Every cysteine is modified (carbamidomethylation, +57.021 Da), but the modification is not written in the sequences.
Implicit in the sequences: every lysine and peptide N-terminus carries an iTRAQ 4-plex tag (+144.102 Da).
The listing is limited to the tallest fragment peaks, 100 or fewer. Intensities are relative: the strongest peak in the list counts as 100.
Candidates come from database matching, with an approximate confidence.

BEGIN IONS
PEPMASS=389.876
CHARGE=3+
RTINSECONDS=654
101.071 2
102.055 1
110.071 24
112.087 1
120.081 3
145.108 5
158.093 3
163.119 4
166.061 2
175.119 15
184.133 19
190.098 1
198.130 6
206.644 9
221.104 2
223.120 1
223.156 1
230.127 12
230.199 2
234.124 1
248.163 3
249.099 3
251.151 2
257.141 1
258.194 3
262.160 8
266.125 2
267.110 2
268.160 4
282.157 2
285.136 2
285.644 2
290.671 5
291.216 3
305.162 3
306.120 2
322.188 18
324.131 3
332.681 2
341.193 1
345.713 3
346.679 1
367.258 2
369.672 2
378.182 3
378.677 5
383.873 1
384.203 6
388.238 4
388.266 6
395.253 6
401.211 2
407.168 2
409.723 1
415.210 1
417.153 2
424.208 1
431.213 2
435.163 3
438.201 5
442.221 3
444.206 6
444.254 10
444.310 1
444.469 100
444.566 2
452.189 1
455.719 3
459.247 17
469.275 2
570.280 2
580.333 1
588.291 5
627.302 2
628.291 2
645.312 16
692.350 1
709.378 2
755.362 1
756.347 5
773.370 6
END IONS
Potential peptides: {"IHQGEHFR": "secure"}
Monoisotopic mass: 1166.6067 Da | Bond coverage: 7 of 7 | Taxon: Homo sapiens | Precursor neutral mass: 1166.606 Da
Peak assignments:
101.071	imm. Q
102.055	imm. E
110.071	imm. H
112.087	imm. R-17
120.081	imm. F
145.108	cleaved tag
158.093	y1-17
175.119	y1
198.130	b2(2+)
230.127	y3(2+)
230.199	a1
249.099	int(EH-18)
257.141	int(HF-28)
258.194	b1
262.160	b3(2+)
266.125	int(HQ)
267.110	int(EH)
282.157	b4-17(2+)
285.136	int(HF)
285.644	y4-18(2+)
290.671	b4(2+)
305.162	y2-17
306.120	int(GEH-18)
322.188	y2
324.131	int(GEH)
346.679	b5-17(2+)
367.258	a2
378.182	y6-18(2+)
378.677	y6-17(2+)
383.873	precursor-18(3+)
384.203	precursor-17(3+)
395.253	b2
415.210	b6-17(2+)
442.221	y3-17
452.189	int(HQGE)
455.719	y7(2+)
459.247	y3
570.280	y4-18
580.333	b4
588.291	y4
627.302	y5-18
628.291	y5-17
645.312	y5
692.350	b5-17
709.378	b5
755.362	y6-18
756.347	y6-17
773.370	y6

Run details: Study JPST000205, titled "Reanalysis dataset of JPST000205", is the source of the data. Biological source: Homo sapiens. Sample conditions: strain: HCT116; material: cells; health: colorectal cancer; itraq mix: metastatic clone (116, 117) vs non-metastatic parent clone (114, 115). The proteins underwent trypsin digestion. The mass spectrometer was LTQ Orbitrap Velos.